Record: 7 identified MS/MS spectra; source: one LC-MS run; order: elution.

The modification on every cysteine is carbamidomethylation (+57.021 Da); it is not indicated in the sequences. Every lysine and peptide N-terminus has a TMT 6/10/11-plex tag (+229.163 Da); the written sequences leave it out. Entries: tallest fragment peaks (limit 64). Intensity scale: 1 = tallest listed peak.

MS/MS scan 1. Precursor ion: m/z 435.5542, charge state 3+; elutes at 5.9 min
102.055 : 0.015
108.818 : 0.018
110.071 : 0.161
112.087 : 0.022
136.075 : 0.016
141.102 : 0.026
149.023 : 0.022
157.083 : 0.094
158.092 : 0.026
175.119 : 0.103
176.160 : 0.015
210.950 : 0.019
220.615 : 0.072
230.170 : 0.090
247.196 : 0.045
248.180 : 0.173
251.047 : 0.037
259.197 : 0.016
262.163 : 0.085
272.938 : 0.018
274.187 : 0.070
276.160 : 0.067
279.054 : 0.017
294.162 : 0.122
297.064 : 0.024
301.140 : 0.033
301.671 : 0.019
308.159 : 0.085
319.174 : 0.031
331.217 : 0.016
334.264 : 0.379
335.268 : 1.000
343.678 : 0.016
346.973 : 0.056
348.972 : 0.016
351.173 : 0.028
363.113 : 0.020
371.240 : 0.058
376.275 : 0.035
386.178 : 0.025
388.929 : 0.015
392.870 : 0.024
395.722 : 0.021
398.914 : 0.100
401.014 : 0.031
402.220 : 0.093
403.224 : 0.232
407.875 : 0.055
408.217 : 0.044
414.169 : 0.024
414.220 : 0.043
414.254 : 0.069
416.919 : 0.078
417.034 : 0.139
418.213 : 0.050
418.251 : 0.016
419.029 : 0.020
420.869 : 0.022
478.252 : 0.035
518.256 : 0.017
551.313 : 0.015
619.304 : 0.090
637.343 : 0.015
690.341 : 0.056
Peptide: TM[+15.9949]HATDEVR
Match confidence: high, 99%
Matched intensity: 21% | Precursor neutral mass: 1303.641 Da
Assigned peaks: 110.071 immonium H, 175.119 y1+, 230.170 intact tag, 619.304 y5+, 308.159 b3++, 274.187 y2+, 414.254 b2-CH4SO+, 690.341 y6+, 414.220 p-CH4SO+++, 478.252 b2+, 158.092 y1-NH3+, 112.087 immonium R-NH3, 518.256 y4+, 343.678 b4++, 331.217 b1+, 551.313 b3-CH4SO+, 102.055 immonium E

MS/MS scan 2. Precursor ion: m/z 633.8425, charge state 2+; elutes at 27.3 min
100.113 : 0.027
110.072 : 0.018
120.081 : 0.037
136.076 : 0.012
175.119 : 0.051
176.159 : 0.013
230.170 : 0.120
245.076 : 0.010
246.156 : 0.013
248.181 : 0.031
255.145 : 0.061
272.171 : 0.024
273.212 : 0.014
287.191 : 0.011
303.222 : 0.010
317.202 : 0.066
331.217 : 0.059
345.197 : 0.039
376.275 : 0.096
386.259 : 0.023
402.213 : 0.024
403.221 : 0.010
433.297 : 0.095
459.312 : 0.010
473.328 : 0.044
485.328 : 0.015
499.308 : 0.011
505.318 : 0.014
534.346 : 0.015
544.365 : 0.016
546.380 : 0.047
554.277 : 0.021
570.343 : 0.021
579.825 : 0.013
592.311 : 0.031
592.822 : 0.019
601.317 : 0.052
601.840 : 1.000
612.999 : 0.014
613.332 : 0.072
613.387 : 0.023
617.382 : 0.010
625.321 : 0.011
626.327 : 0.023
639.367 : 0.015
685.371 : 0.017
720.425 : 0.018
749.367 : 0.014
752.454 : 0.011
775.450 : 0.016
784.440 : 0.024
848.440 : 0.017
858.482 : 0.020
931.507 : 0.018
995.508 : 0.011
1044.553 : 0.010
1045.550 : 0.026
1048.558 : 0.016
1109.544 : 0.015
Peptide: DM[+15.9949]GTVVFPR
Match confidence: fairly high, 90%
Matched intensity: 61% | Precursor neutral mass: 1265.670 Da
Assigned peaks: 601.840 p-CH4SO++, 230.170 intact tag, 317.202 a1+, 255.145 y2-NH3+, 175.119 y1+, 345.197 b1+, 120.081 immonium F, 272.171 y2+, 784.440 b6-CH4SO+, 402.213 y3-NH3+, 858.482 y8-CH4SO+, 931.507 b7-CH4SO+, 685.371 b5-CH4SO+, 848.440 b6+, 775.450 y7+, 749.367 b5+, 995.508 b7+, 625.321 p-NH3++, 617.382 y5+

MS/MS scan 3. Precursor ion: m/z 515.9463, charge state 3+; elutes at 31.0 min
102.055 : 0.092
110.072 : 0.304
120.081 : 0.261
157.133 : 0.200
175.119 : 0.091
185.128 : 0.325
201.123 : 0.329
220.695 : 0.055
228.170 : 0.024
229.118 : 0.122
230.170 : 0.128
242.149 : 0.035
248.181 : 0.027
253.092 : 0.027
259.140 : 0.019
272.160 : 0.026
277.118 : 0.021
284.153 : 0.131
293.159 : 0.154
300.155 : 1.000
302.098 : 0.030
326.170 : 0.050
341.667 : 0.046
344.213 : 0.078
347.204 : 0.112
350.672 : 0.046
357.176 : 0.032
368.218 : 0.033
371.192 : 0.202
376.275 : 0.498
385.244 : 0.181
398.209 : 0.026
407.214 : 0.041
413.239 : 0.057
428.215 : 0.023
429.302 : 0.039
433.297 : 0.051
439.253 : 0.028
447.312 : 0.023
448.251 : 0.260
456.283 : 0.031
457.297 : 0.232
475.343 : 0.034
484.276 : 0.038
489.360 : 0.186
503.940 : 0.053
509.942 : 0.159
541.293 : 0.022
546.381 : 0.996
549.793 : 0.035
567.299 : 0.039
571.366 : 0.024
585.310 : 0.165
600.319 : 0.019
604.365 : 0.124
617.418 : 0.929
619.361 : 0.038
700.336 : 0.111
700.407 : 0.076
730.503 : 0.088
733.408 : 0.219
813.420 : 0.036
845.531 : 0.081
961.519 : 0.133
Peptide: NIFELDHTATR
Match confidence: high, 99%
Matched intensity: 34% | Precursor neutral mass: 1544.817 Da
Assigned peaks: 110.072 immonium H, 120.081 immonium F, 448.251 y4+, 457.297 b2+, 733.408 b4+, 585.310 y5+, 509.942 p-H2O+++, 293.159 y5++, 961.519 b6+, 284.153 y5-H2O++, 230.170 intact tag, 604.365 b3+, 347.204 y3+, 700.336 y6+, 102.055 immonium E, 175.119 y1+, 344.213 b1+, 350.672 y6++, 341.667 y6-H2O++, 407.214 y7++, 429.302 a2+, 567.299 y5-H2O+, 813.420 y7+, 549.793 b7++, 398.209 y7-H2O++, 259.140 y2-NH3+, 600.319 b8++

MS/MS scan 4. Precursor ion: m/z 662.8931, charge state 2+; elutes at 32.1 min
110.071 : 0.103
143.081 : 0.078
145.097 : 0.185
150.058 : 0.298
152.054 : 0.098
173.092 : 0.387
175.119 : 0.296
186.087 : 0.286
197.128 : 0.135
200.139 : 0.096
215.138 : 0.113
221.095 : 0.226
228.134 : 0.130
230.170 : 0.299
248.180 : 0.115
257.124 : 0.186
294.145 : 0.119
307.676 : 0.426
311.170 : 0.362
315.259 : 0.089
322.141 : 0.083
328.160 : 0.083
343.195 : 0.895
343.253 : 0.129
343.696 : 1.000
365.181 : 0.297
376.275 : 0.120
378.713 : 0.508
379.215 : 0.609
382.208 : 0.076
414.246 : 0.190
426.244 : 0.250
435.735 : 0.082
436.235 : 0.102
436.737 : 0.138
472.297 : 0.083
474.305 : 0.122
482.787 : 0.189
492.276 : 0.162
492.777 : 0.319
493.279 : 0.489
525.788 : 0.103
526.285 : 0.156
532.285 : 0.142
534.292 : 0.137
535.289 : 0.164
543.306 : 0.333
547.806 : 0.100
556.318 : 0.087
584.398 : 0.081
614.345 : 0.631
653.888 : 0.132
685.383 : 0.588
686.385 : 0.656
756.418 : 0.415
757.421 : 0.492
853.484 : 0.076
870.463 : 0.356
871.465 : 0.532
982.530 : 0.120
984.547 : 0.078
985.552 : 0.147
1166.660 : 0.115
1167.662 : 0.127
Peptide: IELHELVSR
Match confidence: fairly high, 90%
Matched intensity: 12% | Precursor neutral mass: 1323.772 Da
Assigned peaks: 230.170 intact tag, 175.119 y1+, 426.244 b5++, 482.787 b6++, 653.888 p-H2O++, 343.253 b1+, 474.305 y4+, 982.530 y8+, 110.071 immonium H, 315.259 a1+, 472.297 b2+, 853.484 y7+

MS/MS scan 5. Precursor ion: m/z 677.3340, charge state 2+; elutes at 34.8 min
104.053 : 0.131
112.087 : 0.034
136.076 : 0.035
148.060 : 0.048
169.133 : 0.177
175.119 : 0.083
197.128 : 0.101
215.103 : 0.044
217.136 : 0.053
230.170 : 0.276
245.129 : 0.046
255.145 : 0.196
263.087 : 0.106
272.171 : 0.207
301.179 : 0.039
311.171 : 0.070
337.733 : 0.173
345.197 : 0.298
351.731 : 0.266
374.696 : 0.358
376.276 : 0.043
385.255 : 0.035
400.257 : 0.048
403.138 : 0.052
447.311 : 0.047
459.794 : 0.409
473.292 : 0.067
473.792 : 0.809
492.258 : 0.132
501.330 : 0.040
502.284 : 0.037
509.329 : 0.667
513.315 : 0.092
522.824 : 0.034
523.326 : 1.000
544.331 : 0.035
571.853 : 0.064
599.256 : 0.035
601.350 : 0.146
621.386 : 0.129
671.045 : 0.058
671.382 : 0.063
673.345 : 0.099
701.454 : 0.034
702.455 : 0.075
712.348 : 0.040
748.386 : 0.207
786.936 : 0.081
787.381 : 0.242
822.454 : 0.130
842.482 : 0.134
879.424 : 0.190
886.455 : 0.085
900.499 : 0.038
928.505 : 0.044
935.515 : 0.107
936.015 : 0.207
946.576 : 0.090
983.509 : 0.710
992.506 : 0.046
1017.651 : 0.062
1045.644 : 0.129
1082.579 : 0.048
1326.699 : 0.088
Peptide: ASNVM[+15.9949]MIVDE
Match confidence: fairly high, 90%
Matched intensity: 13% | Precursor neutral mass: 1352.653 Da
Assigned peaks: 230.170 intact tag, 748.386 b5+, 879.424 b6+, 601.350 b4+, 104.053 immonium M, 263.087 y2+, 148.060 y1+, 992.506 b7+, 928.505 b7-CH4SO+, 502.284 b3+
Further peaks fit a co-eluting peptide: DKPFVPVNCGAIPR, 3+, precursor 676.72. Ions: 175.119 y1+, 272.171 y2+, 385.255 y3+, 513.315 y5+, 673.345 y6+, 702.455 b2+, 886.455 y8+, 946.576 b4+, 983.509 y9+, 1045.644 b5+, 1082.579 y10+, 1326.699 y12+

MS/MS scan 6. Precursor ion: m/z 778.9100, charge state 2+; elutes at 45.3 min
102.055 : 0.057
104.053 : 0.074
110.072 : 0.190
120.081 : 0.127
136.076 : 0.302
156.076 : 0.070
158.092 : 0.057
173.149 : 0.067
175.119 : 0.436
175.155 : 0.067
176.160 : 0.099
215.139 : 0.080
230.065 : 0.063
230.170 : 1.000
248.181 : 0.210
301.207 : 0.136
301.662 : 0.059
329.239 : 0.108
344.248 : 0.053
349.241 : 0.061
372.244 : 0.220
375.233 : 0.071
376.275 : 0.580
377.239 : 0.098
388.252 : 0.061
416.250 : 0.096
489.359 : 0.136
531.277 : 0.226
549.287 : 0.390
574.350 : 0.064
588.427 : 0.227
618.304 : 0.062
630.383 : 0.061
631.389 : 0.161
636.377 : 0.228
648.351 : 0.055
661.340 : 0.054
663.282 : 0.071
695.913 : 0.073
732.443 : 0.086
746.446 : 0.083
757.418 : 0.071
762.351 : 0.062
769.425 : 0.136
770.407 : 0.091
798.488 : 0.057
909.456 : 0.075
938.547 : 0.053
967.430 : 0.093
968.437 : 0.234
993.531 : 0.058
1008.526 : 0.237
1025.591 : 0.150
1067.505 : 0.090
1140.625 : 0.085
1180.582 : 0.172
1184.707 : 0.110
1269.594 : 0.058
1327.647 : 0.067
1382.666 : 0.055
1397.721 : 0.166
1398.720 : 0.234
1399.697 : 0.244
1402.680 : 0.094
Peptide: FGDVMGYAQAIR
Match confidence: fairly high, 90%
Matched intensity: 39% | Precursor neutral mass: 1555.805 Da
Assigned peaks: 230.170 intact tag, 175.119 y1+, 549.287 b3+, 136.076 immonium Y, 1008.526 y9+, 531.277 b3-H2O+, 1180.582 y11+, 120.081 immonium F, 377.239 b1+, 416.250 b2-H2O+, 770.407 p-NH3++, 909.456 y8+, 104.053 immonium M, 349.241 a1+, 1269.594 b10+, 158.092 y1-NH3+, 648.351 b4+

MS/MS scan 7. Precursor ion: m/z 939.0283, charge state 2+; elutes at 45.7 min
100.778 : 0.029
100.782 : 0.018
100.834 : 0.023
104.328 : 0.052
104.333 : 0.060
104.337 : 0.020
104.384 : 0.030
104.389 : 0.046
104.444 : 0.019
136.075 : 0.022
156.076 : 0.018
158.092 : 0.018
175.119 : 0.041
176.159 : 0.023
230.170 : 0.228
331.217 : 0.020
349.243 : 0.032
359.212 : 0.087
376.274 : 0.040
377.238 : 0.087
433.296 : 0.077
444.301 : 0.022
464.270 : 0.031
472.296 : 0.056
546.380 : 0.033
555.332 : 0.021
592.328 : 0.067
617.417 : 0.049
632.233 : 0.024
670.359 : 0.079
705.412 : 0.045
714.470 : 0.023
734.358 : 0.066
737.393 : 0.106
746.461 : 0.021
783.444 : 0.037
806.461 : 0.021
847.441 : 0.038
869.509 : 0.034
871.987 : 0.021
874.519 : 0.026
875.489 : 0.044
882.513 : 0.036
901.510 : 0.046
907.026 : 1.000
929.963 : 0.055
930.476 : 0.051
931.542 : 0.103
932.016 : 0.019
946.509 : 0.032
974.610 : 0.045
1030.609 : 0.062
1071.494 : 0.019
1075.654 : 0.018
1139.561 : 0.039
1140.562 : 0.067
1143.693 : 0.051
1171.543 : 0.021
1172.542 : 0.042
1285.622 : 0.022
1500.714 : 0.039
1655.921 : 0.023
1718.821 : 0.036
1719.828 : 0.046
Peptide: ELM[+15.9949]DIVGGAEALKG
Match confidence: high, 99%
Matched intensity: 59% | Precursor neutral mass: 1876.042 Da
Assigned peaks: 907.026 p-CH4SO++, 230.170 intact tag, 931.542 y8+, 359.212 b1+, 670.359 b4-CH4SO+, 433.296 y2+, 734.358 b4+, 1030.609 y9+, 472.296 b2+, 1143.693 y10+, 617.417 y4+, 901.510 b13++, 847.441 b5+, 783.444 b5-CH4SO+, 882.513 b6-CH4SO+, 546.380 y3+, 946.509 b6+, 874.519 y7+, 444.301 a2+, 746.461 y5+, 555.332 b3-CH4SO+, 331.217 a1+
Further peaks fit a co-eluting peptide: FSQITSMDLSAYAGR, 2+, precursor 938.48. Ions: 175.119 y1+, 464.270 b2+, 592.328 b3+, 705.412 b4+, 737.393 y7+, 806.461 b5+, 1139.561 b8+, 1171.543 y11+

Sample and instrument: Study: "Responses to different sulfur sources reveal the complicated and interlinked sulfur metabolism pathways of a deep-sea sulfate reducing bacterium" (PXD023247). Material from Oceanidesulfovibrio marinus was analysed. Experimental condition: run type: fraction series; strain: CS1; material: cells. Protease used: trypsin. Fragmentation was carried out by HCD, with Q Exactive Plus as the instrument.